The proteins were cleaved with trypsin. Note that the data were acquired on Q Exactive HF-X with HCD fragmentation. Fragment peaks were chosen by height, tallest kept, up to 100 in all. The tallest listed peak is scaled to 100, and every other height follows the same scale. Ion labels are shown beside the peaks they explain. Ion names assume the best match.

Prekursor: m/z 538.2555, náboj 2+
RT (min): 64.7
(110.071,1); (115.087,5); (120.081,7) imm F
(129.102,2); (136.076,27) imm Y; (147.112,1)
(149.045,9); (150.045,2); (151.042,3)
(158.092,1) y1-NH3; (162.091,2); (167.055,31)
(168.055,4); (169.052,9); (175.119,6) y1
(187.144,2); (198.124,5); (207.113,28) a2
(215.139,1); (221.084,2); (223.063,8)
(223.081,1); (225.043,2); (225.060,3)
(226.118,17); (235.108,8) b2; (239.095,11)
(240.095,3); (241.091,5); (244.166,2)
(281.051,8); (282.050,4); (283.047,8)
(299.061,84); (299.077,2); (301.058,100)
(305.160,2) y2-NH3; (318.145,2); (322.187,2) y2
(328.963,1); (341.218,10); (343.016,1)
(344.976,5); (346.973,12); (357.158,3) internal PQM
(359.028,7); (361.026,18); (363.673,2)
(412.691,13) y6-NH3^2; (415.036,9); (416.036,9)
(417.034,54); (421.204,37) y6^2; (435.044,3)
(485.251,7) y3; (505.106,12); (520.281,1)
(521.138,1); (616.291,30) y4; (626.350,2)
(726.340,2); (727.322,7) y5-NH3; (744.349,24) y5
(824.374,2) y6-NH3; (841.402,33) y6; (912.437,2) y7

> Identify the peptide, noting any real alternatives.
1. YAPQMYFR (confident, 99%)